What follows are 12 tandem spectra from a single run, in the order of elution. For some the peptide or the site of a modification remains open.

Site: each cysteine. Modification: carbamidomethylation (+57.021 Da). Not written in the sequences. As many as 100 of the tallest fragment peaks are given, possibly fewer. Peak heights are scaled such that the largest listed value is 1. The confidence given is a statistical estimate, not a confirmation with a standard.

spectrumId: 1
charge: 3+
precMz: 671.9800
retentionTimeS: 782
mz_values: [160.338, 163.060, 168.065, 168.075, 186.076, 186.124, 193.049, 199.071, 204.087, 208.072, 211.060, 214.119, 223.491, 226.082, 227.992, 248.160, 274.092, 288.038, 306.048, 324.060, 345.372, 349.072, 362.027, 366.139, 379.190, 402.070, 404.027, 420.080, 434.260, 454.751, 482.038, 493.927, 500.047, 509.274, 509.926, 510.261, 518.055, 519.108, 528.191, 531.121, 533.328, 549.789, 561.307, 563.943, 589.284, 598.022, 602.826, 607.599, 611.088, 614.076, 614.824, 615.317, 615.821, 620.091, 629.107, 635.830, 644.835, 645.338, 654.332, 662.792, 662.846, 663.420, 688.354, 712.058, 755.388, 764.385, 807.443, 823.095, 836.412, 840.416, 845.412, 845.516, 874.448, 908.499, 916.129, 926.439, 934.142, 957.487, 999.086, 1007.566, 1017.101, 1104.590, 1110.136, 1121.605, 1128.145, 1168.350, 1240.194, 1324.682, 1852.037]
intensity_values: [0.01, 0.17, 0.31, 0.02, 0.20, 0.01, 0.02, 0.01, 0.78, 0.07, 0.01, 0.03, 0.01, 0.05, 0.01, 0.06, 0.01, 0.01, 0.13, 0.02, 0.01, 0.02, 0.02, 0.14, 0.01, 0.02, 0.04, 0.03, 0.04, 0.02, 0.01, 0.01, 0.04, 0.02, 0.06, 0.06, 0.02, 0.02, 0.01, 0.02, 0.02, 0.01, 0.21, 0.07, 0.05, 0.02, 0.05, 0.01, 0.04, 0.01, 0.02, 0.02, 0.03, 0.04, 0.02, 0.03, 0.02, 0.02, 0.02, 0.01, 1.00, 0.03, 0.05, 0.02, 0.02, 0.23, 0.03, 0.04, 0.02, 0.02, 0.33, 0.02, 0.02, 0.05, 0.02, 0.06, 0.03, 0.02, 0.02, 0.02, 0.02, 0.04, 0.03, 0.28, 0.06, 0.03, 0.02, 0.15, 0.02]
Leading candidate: N(HexNAc2Hex3)VTHHVSVTK (confidence 90%)
Assignments:
HexNAc-2H2O oxonium 168.065
HexNAc-H2O oxonium 186.076
a2 186.124
HexNAc oxonium 204.087
b2 214.119
y2 248.160
HexHexNAc oxonium 366.139
b7-18(2+) 379.190
y4 434.260
y8(2+) 454.751
Y2(3+) 509.926
Y2(3+) isotope 510.261
Hex2HexNAc oxonium 528.191
y5 533.328
Y0(2+) 561.307
Y3(3+) 563.943
b5 589.284
Y1(2+) 662.846
b6 688.354
Y2(2+) 764.385
y7 807.443
Y3(2+) 845.412
b8 874.448
y8 908.499
Y4(2+) 926.439
b9-18 957.487
y9 1007.566
Y0 1121.605
Y1 1324.682

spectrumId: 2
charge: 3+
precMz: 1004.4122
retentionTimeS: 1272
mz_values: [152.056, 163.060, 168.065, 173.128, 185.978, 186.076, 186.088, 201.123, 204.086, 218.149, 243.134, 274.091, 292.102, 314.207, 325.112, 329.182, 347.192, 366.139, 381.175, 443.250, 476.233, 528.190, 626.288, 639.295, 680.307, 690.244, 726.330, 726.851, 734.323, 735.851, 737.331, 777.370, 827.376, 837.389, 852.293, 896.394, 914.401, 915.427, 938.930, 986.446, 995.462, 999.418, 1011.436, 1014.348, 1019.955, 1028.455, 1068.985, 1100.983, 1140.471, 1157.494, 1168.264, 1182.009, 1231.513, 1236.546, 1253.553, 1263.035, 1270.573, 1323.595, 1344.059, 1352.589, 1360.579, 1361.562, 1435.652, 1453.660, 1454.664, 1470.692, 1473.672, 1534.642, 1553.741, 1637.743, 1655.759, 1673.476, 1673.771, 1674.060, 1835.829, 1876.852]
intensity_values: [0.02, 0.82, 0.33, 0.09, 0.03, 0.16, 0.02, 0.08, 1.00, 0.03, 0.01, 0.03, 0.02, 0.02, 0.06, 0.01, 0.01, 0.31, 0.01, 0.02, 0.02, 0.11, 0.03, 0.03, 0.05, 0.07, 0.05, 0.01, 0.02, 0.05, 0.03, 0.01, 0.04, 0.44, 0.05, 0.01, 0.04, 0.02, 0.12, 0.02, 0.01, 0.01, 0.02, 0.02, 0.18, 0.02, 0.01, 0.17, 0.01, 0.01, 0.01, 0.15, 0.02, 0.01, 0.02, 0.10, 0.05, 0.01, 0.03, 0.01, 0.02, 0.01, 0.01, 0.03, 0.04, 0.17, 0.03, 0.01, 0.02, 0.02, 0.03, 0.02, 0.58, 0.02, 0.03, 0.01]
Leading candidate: TVLENSTSYEEAK carrying about 1541 Da of N-glycan of unsettled composition (confidence 90%)
Assignments:
HexNAc-2H2O oxonium 168.065
a2 173.128
HexNAc-H2O oxonium 186.076
b2 201.123
HexNAc oxonium 204.086
y2 218.149
LE internal 243.134
b3 314.207
y3-18 329.182
y3 347.192
HexHexNAc oxonium 366.139
b4 443.250
y4 476.233
Hex2HexNAc oxonium 528.190
Y2(3+) 626.288
y5 639.295
Y3(3+) 680.307
y6 726.330
Y4(3+) 734.323
Y0(2+) 735.851
y7 827.376
Y1(2+) 837.389
y8-18 896.394
y8 914.401
Y2(2+) 938.930
b9 995.462
Y3(2+) 1019.955
y9 1028.455
Y4(2+) 1100.983
y10-17 1140.471
y10 1157.494
Y5(2+) 1182.009
b11 1253.553
y11 1270.573
Y0 1470.692
Y1 1673.771
Y2 1876.852

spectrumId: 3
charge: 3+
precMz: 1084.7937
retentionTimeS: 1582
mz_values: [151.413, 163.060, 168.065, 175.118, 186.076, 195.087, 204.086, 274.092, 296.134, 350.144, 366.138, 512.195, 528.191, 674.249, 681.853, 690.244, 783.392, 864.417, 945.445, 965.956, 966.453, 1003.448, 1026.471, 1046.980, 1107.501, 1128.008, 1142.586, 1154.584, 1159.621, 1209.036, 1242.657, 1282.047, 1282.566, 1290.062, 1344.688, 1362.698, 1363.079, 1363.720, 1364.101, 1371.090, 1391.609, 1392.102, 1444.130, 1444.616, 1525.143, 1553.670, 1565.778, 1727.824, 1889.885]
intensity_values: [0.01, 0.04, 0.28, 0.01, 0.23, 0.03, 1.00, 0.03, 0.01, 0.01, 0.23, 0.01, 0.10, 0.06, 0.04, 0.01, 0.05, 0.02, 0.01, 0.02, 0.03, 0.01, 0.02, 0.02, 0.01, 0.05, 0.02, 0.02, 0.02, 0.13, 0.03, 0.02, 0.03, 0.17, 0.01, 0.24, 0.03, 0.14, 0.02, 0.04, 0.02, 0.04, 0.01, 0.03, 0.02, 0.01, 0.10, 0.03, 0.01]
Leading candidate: GHTLTLN(HexNAc4Hex7Fuc1)FTR (confidence 90%)
Assignments:
HexNAc-2H2O oxonium 168.065
y1 175.118
HexNAc-H2O oxonium 186.076
b2 195.087
HexNAc oxonium 204.086
b3 296.134
HexHexNAc oxonium 366.138
HexHexNAcFuc oxonium 512.195
Hex2HexNAc oxonium 528.191
Y1(2+) 681.853
Y2(2+) 783.392
Y3(2+) 864.417
Y4(2+) 945.445
Y5(2+) 1026.471
Y0 1159.621
Y1 1362.698
Y2 1565.778
Y3 1727.824
Y4 1889.885

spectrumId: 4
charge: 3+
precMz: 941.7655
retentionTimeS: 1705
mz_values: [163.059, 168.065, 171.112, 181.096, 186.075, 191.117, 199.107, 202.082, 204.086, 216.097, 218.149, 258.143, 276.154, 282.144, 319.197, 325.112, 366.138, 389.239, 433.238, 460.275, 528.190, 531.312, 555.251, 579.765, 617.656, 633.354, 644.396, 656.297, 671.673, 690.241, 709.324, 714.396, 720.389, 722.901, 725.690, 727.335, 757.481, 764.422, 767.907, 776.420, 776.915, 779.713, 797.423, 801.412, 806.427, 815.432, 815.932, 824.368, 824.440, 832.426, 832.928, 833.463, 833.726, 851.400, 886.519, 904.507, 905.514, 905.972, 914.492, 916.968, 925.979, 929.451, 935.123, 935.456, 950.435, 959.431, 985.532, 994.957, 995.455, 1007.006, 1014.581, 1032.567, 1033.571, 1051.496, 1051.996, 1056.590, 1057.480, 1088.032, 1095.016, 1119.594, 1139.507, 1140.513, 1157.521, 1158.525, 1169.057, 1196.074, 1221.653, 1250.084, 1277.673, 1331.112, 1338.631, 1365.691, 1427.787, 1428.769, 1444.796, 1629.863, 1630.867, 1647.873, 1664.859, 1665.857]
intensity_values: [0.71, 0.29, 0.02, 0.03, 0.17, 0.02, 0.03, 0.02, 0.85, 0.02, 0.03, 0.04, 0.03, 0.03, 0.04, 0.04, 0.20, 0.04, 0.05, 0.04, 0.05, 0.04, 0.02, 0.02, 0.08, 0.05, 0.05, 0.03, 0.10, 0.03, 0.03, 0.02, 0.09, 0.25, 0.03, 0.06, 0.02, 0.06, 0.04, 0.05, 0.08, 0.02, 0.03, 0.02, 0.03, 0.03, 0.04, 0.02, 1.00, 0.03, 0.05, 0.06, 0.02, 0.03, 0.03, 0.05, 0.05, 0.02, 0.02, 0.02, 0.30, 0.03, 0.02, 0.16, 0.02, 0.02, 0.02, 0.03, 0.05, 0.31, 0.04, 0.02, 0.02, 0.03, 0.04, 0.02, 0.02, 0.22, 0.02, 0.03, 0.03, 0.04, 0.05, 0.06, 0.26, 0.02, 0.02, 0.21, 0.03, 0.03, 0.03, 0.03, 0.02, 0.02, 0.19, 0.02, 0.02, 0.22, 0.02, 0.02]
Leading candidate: N(HexNAc2Hex6)STKQEILAALEK (confidence 90%)
Assignments:
HexNAc-2H2O oxonium 168.065
HexNAc-H2O oxonium 186.075
b2 202.082
HexNAc oxonium 204.086
y2-18 258.143
y2 276.154
HexHexNAc oxonium 366.138
y3 389.239
y4 460.275
Hex2HexNAc oxonium 528.190
y5 531.312
Y2(3+) 617.656
y6 644.396
Y3(3+) 671.673
Y0(2+) 722.901
Y4(3+) 725.690
y7 757.481
Y5(3+) 779.713
b7 801.412
Y1(2+) 824.440
y8 886.519
b8 914.492
Y2(2+) 925.979
b9 985.532
Y3(2+) 1007.006
y9 1014.581
Y4(2+) 1088.032
Y5(2+) 1169.057
Y0 1444.796
Y1 1647.873

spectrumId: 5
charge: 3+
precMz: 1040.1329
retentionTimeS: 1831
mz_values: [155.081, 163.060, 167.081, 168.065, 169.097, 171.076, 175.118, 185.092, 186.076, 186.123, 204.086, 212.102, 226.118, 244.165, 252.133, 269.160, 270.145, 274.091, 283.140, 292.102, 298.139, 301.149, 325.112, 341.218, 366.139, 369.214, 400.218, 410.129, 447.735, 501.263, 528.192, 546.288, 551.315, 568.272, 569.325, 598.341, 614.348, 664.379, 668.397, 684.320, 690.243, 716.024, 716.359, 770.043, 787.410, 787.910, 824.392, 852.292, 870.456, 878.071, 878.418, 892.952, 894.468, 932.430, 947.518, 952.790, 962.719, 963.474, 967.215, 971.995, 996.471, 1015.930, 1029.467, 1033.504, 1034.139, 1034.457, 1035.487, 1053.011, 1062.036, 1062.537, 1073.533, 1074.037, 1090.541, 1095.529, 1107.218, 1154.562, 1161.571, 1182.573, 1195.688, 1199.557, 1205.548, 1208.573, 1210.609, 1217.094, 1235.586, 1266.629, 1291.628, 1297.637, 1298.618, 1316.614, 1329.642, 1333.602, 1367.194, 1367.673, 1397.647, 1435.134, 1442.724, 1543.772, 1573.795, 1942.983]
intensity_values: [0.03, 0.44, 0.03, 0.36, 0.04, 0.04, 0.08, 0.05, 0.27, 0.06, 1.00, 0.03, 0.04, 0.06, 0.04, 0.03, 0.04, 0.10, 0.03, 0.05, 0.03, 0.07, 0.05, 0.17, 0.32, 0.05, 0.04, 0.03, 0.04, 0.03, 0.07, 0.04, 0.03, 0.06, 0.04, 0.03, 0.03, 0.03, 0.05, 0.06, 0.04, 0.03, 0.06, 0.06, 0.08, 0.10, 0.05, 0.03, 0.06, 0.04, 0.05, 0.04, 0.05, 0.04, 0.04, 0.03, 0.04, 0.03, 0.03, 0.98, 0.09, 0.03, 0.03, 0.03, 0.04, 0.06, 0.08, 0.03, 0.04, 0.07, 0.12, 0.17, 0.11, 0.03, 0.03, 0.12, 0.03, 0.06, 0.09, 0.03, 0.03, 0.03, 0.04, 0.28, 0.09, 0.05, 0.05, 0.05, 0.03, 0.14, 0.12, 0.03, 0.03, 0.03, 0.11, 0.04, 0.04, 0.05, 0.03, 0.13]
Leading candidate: GKDVTIFSVGVYNANR carrying about 1378 Da of N-glycan of unsettled composition (confidence 90%)
Assignments:
HexNAc-2H2O oxonium 168.065
b2-17 169.097
y1 175.118
HexNAc-H2O oxonium 186.076
b2 186.123
HexNAc oxonium 204.086
b3-18 283.140
b3 301.149
HexHexNAc oxonium 366.139
b4 400.218
b5 501.263
Hex2HexNAc oxonium 528.192
b6 614.348
Y2(3+) 716.024
Y2(3+) isotope 716.359
Y3(3+) 770.043
Y0(2+) 870.456
Y5(3+) 878.071
b9 947.518
Y1(2+) 971.995
Y2(2+) 1073.533
Y2(2+) isotope 1074.037
Y3(2+) 1154.562
Y4(2+) 1235.586
Y5(2+) 1316.614
Y1 1942.983

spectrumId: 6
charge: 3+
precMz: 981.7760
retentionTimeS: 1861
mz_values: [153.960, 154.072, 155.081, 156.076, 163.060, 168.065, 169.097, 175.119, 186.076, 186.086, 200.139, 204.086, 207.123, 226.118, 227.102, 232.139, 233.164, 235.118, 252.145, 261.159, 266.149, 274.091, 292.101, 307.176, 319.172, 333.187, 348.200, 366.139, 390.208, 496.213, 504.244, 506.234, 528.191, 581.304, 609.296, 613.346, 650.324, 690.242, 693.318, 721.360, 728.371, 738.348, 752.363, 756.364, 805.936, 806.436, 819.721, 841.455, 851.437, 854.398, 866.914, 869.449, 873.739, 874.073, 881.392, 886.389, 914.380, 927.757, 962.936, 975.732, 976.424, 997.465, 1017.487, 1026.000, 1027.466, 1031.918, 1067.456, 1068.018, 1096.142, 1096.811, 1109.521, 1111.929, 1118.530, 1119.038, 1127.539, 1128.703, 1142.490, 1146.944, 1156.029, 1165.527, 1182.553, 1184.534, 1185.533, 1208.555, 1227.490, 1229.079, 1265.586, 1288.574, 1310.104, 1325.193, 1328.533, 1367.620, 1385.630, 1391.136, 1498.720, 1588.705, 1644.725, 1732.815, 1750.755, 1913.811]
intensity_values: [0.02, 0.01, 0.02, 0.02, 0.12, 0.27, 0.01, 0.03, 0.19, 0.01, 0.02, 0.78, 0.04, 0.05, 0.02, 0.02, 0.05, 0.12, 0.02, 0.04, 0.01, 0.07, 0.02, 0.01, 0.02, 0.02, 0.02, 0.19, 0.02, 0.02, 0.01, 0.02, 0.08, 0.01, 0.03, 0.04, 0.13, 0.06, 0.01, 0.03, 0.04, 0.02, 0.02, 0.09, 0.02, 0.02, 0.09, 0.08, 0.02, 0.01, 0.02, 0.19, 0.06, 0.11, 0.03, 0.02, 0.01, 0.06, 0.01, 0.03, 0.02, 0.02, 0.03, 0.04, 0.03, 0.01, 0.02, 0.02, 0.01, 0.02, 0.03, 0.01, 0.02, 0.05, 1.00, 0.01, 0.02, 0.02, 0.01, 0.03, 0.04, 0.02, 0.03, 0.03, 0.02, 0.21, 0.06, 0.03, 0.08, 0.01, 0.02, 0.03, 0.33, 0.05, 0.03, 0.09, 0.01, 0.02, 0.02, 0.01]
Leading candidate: FLSSSPHLPPSSYFNASGR, glycosylated (about 892 Da of glycan, composition uncertain) (confidence 90%)
Assignments:
HexNAc-2H2O oxonium 168.065
y1 175.119
HexNAc-H2O oxonium 186.076
NA internal 186.086
HexNAc oxonium 204.086
PH-28 internal 207.123
y2 232.139
a2 233.164
PH internal 235.118
b2 261.159
y3 319.172
PHL internal 348.200
HexHexNAc oxonium 366.139
y4 390.208
y5 504.244
Hex2HexNAc oxonium 528.191
a7 728.371
b7-18 738.348
b7 756.364
Y2(3+) 819.721
a8 841.455
b8-18 851.437
b16(2+) 866.914
b8 869.449
Y3(3+) 873.739
Y3(3+) isotope 874.073
Y4(3+) 927.757
Y0(2+) 1026.000
Y1(2+) 1127.539
y11-17 1165.527
y11 1182.553
Y2(2+) 1229.079
Y3(2+) 1310.104
Y4(2+) 1391.136
b16 1732.815

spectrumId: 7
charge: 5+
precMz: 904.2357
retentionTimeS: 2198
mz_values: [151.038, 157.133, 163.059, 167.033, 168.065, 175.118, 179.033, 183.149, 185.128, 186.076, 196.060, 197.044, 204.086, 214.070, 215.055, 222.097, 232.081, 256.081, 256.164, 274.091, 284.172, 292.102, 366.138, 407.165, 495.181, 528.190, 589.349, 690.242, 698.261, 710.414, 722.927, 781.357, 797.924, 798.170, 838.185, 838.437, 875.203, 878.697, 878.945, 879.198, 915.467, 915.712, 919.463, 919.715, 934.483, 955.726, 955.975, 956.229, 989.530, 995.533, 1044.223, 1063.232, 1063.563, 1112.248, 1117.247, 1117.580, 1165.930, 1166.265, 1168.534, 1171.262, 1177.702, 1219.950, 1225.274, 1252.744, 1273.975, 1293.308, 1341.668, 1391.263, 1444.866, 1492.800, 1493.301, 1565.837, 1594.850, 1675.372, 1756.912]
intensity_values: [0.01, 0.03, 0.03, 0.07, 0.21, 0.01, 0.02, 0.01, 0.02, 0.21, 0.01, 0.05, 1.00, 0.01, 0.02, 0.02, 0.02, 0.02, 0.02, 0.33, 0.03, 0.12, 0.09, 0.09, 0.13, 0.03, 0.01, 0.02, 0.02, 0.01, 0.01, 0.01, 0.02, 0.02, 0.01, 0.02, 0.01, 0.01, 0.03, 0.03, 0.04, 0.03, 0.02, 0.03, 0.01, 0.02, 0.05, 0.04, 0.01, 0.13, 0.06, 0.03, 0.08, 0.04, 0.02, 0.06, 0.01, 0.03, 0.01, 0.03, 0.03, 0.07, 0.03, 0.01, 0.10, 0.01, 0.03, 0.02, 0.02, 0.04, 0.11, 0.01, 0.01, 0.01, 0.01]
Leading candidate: ALAYGEKN(HexNAc4Hex3Fuc1NeuAc1)LTFEGPLPEKIELLAHK (confidence 90%)
Assignments:
a2 157.133
HexNAc-2H2O oxonium 168.065
b2 185.128
HexNAc-H2O oxonium 186.076
HexNAc oxonium 204.086
b3 256.164
NeuAc-H2O oxonium 274.091
y2 284.172
NeuAc oxonium 292.102
HexHexNAc oxonium 366.138
Hex2HexNAc oxonium 528.190
y10(2+) 589.349
y6 710.414
y13(2+) 722.927
Y3(4+) 838.185
Y3(4+) isotope 838.437
Y4(4+) 878.697
Y4(4+) isotope 878.945
Y4(4+) 2nd isotope 879.198
Y1(3+) 995.533
Y1+Fuc(3+) 1044.223
Y2(3+) 1063.232
Y2(3+) isotope 1063.563
Y3(3+) 1117.247
Y3(3+) isotope 1117.580
Y4(3+) 1171.262
y10 1177.702
Y5(3+) 1225.274
Y0(2+) 1391.263
y13 1444.866
Y1(2+) 1492.800
Y1(2+) isotope 1493.301
Y1+Fuc(2+) 1565.837
Y3(2+) 1675.372

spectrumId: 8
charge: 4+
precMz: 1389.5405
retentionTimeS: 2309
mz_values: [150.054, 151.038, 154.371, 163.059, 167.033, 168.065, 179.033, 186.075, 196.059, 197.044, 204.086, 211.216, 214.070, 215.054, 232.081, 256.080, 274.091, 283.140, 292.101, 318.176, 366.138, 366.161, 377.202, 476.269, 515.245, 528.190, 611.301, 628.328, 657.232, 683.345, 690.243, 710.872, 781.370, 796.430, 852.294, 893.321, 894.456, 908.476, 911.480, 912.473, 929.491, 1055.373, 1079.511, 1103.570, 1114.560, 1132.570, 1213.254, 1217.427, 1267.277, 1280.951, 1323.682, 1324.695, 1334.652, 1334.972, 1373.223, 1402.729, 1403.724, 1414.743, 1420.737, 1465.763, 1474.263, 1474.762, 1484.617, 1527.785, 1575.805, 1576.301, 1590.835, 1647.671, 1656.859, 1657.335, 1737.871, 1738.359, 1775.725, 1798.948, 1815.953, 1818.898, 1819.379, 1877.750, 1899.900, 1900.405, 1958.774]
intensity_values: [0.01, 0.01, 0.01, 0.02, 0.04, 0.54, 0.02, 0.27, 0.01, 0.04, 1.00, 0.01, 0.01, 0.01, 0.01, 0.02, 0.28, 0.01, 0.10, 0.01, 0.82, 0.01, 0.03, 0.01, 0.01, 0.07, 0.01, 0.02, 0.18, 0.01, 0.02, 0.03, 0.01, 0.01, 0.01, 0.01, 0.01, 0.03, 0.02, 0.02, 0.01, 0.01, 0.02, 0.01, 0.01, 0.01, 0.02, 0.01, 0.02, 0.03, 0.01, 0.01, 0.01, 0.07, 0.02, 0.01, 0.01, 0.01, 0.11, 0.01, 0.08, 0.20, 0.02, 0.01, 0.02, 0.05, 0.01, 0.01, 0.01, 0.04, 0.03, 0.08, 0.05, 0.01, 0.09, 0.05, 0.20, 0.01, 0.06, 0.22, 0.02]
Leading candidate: not identified

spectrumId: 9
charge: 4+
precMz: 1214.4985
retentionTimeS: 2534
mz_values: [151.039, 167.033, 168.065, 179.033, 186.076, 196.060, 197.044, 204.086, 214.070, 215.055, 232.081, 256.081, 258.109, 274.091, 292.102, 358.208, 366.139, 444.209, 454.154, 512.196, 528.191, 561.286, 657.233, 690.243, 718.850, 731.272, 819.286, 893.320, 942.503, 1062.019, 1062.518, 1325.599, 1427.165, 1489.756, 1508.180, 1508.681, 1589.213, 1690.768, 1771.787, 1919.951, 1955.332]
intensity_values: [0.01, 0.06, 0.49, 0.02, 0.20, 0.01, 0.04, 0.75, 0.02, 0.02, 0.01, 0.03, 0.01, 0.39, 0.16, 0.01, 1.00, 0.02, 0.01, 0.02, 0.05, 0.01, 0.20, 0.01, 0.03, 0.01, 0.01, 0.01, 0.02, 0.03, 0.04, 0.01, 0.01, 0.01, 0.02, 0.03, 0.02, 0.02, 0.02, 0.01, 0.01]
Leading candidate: unidentified

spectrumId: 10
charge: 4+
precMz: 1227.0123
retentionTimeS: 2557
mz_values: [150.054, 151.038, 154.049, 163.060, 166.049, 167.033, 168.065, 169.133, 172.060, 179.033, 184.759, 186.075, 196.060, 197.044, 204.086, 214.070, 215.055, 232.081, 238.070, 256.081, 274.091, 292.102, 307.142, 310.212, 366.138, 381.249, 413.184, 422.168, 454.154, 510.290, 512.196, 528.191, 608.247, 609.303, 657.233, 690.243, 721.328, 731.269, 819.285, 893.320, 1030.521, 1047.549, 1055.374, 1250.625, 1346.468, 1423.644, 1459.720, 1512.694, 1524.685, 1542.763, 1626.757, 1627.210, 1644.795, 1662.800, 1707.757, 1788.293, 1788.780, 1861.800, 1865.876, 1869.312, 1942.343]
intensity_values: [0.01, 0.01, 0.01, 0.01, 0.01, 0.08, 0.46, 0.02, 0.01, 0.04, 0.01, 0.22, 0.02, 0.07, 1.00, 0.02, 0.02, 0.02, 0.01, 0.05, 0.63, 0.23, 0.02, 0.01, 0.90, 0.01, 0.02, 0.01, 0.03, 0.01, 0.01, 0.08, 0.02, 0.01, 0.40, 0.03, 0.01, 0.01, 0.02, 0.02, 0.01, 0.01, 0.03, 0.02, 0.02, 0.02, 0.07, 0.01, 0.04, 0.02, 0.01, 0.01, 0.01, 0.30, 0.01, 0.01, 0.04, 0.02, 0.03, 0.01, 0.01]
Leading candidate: unassigned

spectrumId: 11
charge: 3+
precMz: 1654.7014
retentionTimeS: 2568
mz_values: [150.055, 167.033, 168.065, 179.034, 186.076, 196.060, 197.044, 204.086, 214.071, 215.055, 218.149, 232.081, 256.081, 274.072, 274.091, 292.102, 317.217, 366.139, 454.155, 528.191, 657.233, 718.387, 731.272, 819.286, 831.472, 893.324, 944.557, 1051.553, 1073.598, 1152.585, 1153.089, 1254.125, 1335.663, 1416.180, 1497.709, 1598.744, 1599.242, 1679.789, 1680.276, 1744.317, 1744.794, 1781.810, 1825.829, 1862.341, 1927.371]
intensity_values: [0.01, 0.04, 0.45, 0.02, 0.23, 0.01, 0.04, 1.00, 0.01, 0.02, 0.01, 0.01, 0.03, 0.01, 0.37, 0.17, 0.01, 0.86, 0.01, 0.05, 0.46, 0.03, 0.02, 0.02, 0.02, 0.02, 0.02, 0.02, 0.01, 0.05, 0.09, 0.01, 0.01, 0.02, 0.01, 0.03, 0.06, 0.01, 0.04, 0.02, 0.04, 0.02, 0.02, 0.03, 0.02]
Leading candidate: VLSN(HexNAc5Hex6NeuAc3)NSDANLELINTWVAK (confidence 90%)
Assignments:
HexNAc-2H2O oxonium 168.065
HexNAc-H2O oxonium 186.076
HexNAc oxonium 204.086
y2 218.149
NeuAc-H2O oxonium 274.091
NeuAc oxonium 292.102
y3 317.217
HexHexNAc oxonium 366.139
Hex2HexNAc oxonium 528.191
HexHexNAcNeuAc oxonium 657.233
y6 718.387
y7 831.472
y8 944.557
y9 1073.598
Y1(2+) 1152.585
Y1(2+) isotope 1153.089
Y2(2+) 1254.125
Y4(2+) 1416.180

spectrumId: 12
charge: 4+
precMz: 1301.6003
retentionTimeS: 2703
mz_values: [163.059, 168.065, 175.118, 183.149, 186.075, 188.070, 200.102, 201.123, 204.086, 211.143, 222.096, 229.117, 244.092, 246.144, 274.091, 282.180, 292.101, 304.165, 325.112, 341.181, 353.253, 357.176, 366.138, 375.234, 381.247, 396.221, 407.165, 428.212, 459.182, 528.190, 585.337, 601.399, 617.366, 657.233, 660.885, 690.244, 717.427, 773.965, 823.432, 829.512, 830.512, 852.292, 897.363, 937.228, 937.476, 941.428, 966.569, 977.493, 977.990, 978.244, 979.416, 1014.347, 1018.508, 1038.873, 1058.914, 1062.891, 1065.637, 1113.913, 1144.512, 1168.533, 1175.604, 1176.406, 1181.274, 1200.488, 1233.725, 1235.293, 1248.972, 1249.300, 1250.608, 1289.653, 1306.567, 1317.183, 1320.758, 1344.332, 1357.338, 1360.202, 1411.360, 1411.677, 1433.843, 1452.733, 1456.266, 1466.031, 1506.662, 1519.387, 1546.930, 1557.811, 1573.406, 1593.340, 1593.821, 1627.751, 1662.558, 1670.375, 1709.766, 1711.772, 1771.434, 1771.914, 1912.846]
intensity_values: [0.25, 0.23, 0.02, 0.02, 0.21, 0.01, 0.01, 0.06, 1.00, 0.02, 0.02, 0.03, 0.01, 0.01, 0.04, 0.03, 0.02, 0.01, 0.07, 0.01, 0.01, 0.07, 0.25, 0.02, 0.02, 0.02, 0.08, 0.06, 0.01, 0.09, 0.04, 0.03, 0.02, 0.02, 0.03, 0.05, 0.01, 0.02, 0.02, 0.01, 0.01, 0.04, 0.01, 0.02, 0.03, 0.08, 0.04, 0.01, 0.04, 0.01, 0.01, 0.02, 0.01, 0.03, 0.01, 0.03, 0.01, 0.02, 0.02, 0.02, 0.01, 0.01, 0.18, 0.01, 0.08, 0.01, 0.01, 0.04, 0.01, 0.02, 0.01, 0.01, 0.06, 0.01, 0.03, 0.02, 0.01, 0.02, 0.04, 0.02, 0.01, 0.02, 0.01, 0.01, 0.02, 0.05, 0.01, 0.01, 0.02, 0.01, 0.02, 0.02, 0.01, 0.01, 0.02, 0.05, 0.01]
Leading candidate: DLQAPLGQSFSCSNSSIILSPAVHLDLLSLR carrying about 1865 Da of N-glycan of unsettled composition (confidence 90%)
Assignments:
HexNAc-2H2O oxonium 168.065
y1 175.118
PL-28 internal 183.149
HexNAc-H2O oxonium 186.075
QA internal 200.102
a2 201.123
HexNAc oxonium 204.086
PL internal 211.143
b2 229.117
APL internal 282.180
b3 357.176
HexHexNAc oxonium 366.138
y3 375.234
PLGQ internal 396.221
b4 428.212
Hex2HexNAc oxonium 528.190
y5 601.399
y11(2+) 617.366
y12(2+) 660.885
y13(2+) 717.427
y14(2+) 773.965
b8 823.432
y7 829.512
y15(2+) 830.512
y8 966.569
Y3(4+) 977.493
y9 1065.637
Y1(3+) 1181.274
y11 1233.725
Y2(3+) 1248.972
Y2(3+) isotope 1249.300
y12 1320.758
y13 1433.843
y27(2+) 1456.266
y14 1546.930

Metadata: Protease: trypsin. Fragmentation was done with HCD.